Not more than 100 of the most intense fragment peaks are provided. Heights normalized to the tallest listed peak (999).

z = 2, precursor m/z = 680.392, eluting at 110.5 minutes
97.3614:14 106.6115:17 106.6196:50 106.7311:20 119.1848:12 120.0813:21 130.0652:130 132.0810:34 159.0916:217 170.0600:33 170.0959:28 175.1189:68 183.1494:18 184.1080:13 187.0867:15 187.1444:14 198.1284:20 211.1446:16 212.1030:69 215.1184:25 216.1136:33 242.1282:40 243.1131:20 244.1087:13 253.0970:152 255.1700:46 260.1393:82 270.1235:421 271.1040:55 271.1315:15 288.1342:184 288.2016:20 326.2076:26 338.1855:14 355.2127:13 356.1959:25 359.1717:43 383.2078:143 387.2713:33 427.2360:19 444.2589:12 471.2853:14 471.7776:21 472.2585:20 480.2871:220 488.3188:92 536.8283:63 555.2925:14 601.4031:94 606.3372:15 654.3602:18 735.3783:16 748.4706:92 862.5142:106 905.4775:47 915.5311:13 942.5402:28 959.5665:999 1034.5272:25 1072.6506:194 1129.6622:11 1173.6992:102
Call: WTLPNFLTVLR (confident)
PTMs: none
Molecular formula: C66H102N16O15
Calculated monoisotopic mass: 1358.7711 Da
Bonds covered: 10 of 10
Source protein: CDP-diacylglycerol--glycerol-3-phosphate 3-phosphatidyltransferase (Pden_2342, A1B4I9)
Protein positions: 3-13
Observed mass: 1358.769 Da
Order not fixed by the main ion series: none
Marked peaks: imm(F) (120.08) | imm(W) (159.09) | y1 (175.12) | int(LP-CO) (183.15) | int(PN-CO) (184.11) | int(LP) (211.14) | int(PN) (212.10) | a2 (260.14) | b2-H2O (270.12) | b2 (288.13) | y2 (288.20) | int(PNF) (359.17) | b3-H2O (383.21) | y3 (387.27) | y8-NH3^2+ (471.78) | int(LPNF) (472.26) | y8^2+ (480.29) | y4 (488.32) | y9^2+ (536.83) | y5 (601.40) | y6 (748.47) | y7 (862.51) | y8-NH3 (942.54) | y8 (959.57) | y9 (1072.65) | y10 (1173.70)

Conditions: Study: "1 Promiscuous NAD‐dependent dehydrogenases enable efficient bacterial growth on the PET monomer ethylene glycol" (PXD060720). The analysed material came from Paracoccus denitrificans SD1. Recorded for this sample: material: cells. The peptides result from digestion with trypsin. Acquisition: HCD on Orbitrap Exploris 480.